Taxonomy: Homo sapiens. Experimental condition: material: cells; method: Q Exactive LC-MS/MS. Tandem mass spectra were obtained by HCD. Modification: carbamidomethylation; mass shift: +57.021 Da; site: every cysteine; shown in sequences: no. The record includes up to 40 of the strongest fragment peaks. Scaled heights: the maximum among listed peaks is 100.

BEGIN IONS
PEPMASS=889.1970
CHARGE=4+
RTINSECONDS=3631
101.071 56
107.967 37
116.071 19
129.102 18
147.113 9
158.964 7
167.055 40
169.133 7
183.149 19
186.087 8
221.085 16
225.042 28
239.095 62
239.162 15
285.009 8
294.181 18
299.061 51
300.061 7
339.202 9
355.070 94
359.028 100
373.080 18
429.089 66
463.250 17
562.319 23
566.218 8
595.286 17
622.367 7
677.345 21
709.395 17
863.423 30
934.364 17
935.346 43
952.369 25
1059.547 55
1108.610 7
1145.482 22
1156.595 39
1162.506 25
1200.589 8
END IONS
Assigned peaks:
a1	101.07
y1-H2O	129.10
y1	147.11
b2	186.09
int PPV	294.18
int PLQ	339.20
y5	463.25
y6	562.32
int PHESD	566.22
int PPVWD	595.29
int PRSPAL	622.37
y7	677.35
y8	863.42
b9-H2O	934.36
b9-NH3	935.35
b9	952.37
y10	1059.55
b11-NH3	1145.48
y11	1156.60
b11	1162.51
Assignment: QGSNPHESDPLQGSAALSPRSPALPPVWDVSASAK
Confidence: 0.90
Modified residues: none; Calculated monoisotopic mass: 3552.7597 Da; Share of listed intensity explained: 43%; Protein: Homeobox protein DLX-6 (DLX6, P56179); Protein's organism: Homo sapiens; Order taken from the database: Q1-G2, S3-D9, P10-L11, Q12-L24, P26-V27, S31-A34